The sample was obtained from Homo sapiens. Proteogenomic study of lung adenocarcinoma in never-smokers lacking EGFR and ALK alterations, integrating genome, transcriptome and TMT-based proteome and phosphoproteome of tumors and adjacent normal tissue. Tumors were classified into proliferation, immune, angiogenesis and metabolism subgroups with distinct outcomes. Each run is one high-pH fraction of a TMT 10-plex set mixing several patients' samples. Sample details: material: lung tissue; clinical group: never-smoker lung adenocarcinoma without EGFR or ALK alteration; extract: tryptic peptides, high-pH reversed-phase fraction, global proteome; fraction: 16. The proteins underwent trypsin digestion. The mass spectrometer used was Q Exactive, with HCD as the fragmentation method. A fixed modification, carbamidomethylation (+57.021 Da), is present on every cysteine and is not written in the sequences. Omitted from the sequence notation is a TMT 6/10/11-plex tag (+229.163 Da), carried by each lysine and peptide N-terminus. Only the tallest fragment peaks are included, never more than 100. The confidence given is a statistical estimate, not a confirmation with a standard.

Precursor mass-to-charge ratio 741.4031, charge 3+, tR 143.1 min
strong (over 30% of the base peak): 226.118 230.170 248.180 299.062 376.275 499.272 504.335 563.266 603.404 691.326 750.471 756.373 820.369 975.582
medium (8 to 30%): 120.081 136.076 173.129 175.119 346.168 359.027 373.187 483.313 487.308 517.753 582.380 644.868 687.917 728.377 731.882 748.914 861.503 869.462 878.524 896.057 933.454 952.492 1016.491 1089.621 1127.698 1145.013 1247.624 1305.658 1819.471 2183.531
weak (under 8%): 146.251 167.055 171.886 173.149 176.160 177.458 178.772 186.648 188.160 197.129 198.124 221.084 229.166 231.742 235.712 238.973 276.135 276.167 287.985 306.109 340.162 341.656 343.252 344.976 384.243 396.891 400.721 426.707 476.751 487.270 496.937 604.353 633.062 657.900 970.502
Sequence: AM(ox)DQEITVNPQFVQK, 99%
Mods: oxidation on M2 | Chemical formula: C92[13C]8H162N22[15N]2O30S | Precursor mass error: +2.5 ppm | Intensity explained: 67% | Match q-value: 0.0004 | From protein: COP9 signalosome complex subunit 3 (COPS3, Q9UNS2) | Organism: Homo sapiens | Measured neutral mass: 2221.187 Da | Residues the ladder does not order: A1-D3, T7-V8
Explained peaks:
m/z 120.081: F immonium
m/z 198.124: PQ-CO internal
m/z 226.118: PQ internal
m/z 230.170: cleaved tag
m/z 276.135: QF internal
m/z 340.162: NPQ internal
m/z 373.187: PQF internal
m/z 376.275: y(1)
m/z 384.243: b(2)-CH4SO
m/z 487.308: y(2)-NH3
m/z 499.272: b(3)-CH4SO
m/z 504.335: y(2)
m/z 563.266: b(3)
m/z 603.404: y(3)
m/z 691.326: b(4)
m/z 750.471: y(4)
m/z 756.373: b(5)-CH4SO
m/z 820.369: b(5)
m/z 861.503: y(5)-NH3
m/z 878.524: y(5)
m/z 933.454: b(6)
m/z 952.492: y(14)-H2O(2+)
m/z 970.502: b(7)-CH4SO
m/z 975.582: y(6)
m/z 1016.491: b(7)-H2O
m/z 1089.621: y(7)
m/z 1247.624: b(9)